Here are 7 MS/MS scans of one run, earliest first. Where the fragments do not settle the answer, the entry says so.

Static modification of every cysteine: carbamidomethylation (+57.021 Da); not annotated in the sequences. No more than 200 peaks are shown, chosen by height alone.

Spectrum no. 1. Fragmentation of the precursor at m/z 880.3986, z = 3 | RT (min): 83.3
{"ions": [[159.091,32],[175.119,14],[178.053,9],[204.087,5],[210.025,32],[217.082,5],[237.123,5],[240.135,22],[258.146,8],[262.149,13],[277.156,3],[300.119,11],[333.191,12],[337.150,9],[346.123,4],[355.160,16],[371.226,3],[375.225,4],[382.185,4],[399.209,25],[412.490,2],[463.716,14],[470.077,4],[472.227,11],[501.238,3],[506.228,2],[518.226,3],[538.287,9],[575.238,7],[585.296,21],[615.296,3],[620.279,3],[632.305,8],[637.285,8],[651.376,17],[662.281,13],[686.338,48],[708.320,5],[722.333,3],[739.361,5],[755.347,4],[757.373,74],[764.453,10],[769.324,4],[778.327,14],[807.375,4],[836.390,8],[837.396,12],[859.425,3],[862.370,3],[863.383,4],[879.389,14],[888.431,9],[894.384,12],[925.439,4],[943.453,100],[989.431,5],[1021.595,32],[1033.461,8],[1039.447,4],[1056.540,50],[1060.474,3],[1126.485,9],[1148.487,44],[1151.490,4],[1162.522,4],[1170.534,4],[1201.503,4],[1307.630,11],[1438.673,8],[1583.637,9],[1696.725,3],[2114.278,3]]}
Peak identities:
y1: 175.119
y2: 262.149
y3: 399.209
y4: 585.296
y5: 686.338
y6: 757.373
y7: 943.453
y7^2: 472.227
y8: 1056.540
y12: 1438.673
b5: 637.285
b6: 708.320
b8: 894.384
b11: 1201.503
b15: 1583.637
b16: 1696.725
y3-17: 382.185
y6-18: 739.361
y7-18: 925.439
y7-17^2: 463.716
a2: 237.123
internal ES: 217.082
internal EK-18: 240.135
internal EK: 258.146
immonium W: 159.091
Rank 1: YTEKDAGESGYDN[-17.0265]GIIWATWHSR
Match confidence: likely
Next best: none

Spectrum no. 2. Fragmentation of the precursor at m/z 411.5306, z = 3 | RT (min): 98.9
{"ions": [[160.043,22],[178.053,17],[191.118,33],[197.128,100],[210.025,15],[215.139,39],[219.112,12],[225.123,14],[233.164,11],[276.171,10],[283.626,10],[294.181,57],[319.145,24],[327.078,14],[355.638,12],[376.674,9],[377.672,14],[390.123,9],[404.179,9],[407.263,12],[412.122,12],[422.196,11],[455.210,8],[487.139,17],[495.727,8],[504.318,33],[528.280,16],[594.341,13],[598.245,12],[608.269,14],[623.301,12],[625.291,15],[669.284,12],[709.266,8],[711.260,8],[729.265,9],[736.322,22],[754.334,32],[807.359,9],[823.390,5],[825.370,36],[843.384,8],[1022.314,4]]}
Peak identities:
y2: 294.181
y3: 407.263
y4: 504.318
y7: 843.384
y7^2: 422.196
y8^2: 495.727
b6: 729.265
y2-18: 276.171
y6-18: 754.334
y6-18^2: 377.672
y7-18: 825.370
b2-18: 225.123
b6-18: 711.260
a2: 215.139
internal FAE[+23.9581]D: 487.139
Rank 1: ELFAEDPLFK with an aluminium ion in place of three protons (+23.958 Da); the site is not settled
Match confidence: very likely
Next best: none

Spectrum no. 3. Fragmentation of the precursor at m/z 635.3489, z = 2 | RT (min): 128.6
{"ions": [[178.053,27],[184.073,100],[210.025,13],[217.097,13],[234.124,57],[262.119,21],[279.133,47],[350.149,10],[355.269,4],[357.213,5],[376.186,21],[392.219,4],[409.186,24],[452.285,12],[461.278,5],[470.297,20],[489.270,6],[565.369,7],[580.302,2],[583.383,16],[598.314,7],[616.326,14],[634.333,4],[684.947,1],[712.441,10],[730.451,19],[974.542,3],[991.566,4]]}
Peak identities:
y2: 279.133
y3: 392.219
b2: 262.119
b3: 409.186
b8: 991.566
b8-17: 974.542
a2: 234.124
internal LKL: 355.269
internal DLK: 357.213
internal FLD: 376.186
internal LDLK: 470.297
internal FLDL: 489.270
Rank 1: NFFLDLKLPY
Match confidence: likely
Next best: none

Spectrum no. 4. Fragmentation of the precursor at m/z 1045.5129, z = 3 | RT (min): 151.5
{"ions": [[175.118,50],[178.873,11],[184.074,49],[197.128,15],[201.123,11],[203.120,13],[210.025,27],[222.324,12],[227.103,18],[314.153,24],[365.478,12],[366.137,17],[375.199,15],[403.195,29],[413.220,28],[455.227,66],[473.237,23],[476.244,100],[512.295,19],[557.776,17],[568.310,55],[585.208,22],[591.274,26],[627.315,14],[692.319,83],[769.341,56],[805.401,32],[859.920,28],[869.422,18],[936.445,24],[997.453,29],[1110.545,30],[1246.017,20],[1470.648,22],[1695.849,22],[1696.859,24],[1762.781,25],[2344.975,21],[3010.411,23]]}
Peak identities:
y1: 175.118
y4: 476.244
y5: 591.274
y6: 692.319
y7: 805.401
y8: 936.445
y15: 1762.781
b16-17: 1695.849
a2: 203.120
internal PTGF: 403.195
internal FVPE: 473.237
b16-17 M+1: 1696.859
Rank 1: MVVLDISLPTGFVPENEDLEMLTN[+0.9840]SVDR
Match confidence: very likely
Next best: none
Stretches of unproven order: M1-V13, P14-E20, S25-D27

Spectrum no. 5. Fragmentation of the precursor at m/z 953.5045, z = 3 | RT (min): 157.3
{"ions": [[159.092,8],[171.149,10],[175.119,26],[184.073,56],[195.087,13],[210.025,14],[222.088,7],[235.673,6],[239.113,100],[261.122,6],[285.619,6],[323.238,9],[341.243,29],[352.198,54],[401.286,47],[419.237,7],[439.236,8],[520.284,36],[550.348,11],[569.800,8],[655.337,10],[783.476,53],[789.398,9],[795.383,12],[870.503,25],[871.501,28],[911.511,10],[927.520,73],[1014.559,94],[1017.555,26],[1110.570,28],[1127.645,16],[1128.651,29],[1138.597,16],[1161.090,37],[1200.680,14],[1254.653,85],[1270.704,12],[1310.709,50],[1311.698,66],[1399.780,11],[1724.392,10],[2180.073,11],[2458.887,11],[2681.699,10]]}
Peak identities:
y1: 175.119
y3: 401.286
y7: 783.476
y8: 870.503
y9: 927.520
y10: 1014.559
y11: 1127.645
y20^2: 1017.555
y22^2: 1110.570
y23^2: 1161.090
y26^2: 1310.709
b2: 239.113
b3: 352.198
b4: 439.236
b15^2: 795.383
b5-18: 520.284
y8 M+1: 871.501
Rank 1: THISVTGEQLASTIEAAISGSPLGDLLR, carrying a sodium ion in place of a proton (+21.982 Da) at an undetermined site
Match confidence: very likely
Next best: none

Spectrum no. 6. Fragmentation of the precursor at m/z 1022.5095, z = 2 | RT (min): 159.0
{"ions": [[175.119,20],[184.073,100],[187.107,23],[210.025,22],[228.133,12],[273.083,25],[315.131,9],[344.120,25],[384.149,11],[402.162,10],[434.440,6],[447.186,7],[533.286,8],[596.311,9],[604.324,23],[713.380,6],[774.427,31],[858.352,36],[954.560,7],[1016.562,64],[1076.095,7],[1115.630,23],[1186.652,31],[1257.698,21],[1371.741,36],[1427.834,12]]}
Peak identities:
y1: 175.119
y4: 533.286
y5: 604.324
y7: 774.427
y9: 1016.562
y10: 1115.630
y11: 1186.652
y12: 1257.698
y13: 1371.741
b3: 273.083
b4: 344.120
b9: 858.352
internal IN: 228.133
Rank 1: [+43.0058]-DGGATDINAAVLEGIAMLNR
Match confidence: very likely
Next best: none
Stretches of unproven order: D1-G3, T5-I7, L12-E13, G14-I15, M17-N19

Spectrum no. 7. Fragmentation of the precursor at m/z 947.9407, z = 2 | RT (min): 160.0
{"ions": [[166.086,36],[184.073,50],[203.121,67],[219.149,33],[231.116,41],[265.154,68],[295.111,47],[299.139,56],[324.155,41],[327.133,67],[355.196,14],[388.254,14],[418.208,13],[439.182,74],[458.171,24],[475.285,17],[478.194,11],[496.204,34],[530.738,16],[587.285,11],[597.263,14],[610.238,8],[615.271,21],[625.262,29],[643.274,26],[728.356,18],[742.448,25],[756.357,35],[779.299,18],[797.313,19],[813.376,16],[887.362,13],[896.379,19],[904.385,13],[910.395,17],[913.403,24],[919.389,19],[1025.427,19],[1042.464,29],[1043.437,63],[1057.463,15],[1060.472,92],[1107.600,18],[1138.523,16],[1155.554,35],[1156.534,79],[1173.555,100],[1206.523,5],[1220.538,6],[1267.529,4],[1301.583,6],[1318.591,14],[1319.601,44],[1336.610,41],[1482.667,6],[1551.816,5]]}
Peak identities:
y1: 166.086
y2: 265.154
b4: 418.208
b9: 913.403
b10: 1060.472
b11: 1173.555
b12: 1336.610
b9-17: 896.379
b10-18: 1042.464
b10-17: 1043.437
b11-18: 1155.554
b11-17: 1156.534
b12-17: 1319.601
b13-17: 1482.667
a2: 219.149
internal MV-28: 203.121
internal MV: 231.116
internal YM: 295.111
internal YY-28: 299.139
internal PPE: 324.155
internal YY: 327.133
internal PPED: 439.182
internal YYM: 458.171
internal PPEDG: 496.204
internal FIYY: 587.285
internal PPEDGF: 643.274
Rank 1: VFNGPPEDGFIYYMVF
Match confidence: very likely
Next best: none
Peptide ends: one end was not made by the enzyme
Stretches of unproven order: V1-G4, P5-G9, Y13-M14

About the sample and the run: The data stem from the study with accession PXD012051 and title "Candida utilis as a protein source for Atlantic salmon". The specimen is from Salmo salar. Experimental condition: material: blood plasma. Digested with trypsin. The instrument in this experiment was Q Exactive.